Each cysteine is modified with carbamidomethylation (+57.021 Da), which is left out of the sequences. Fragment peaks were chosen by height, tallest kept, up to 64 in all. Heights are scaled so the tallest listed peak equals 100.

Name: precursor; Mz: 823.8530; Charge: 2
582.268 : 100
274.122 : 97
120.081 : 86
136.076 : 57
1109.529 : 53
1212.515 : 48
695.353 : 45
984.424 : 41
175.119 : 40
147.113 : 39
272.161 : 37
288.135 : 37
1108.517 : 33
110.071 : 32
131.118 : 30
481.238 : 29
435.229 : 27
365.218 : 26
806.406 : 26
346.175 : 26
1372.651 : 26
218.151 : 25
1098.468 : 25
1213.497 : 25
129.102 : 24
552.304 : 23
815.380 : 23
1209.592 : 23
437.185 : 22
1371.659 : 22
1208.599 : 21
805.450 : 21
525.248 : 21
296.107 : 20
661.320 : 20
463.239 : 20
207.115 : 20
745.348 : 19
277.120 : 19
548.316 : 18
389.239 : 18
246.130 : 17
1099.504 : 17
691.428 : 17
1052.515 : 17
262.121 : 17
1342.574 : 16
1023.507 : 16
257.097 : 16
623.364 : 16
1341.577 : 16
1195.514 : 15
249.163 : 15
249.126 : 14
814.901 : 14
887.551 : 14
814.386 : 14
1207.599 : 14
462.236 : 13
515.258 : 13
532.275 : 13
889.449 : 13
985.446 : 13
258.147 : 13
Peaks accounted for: y5 (582.268), immonium F (120.081), y10 (1212.515), y6 (695.353), y8 (984.424), y1 (147.113), b3-H2O (288.135), y3 (365.218), y2 (218.151), y9 (1098.468), y1-H2O (129.102), y4 (525.248)
Best match: ASFENNCEIGCFAK, very strong
Modified residues: only the fixed ones; Mass error: +3.0 ppm; Matched intensity: 30%; Bond coverage: 9 of 13; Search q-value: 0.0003; Species: Bos taurus; Measured neutral mass: 1645.691 Da; Stretches of unproven order: A1-E4, C7-E8

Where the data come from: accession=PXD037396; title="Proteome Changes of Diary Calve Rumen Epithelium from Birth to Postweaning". The sample is from Bos taurus. Sample details: strain: Holstein; material: rumen epithelium. Protease used: trypsin. Instrument = Q Exactive HF; fragmentation = HCD.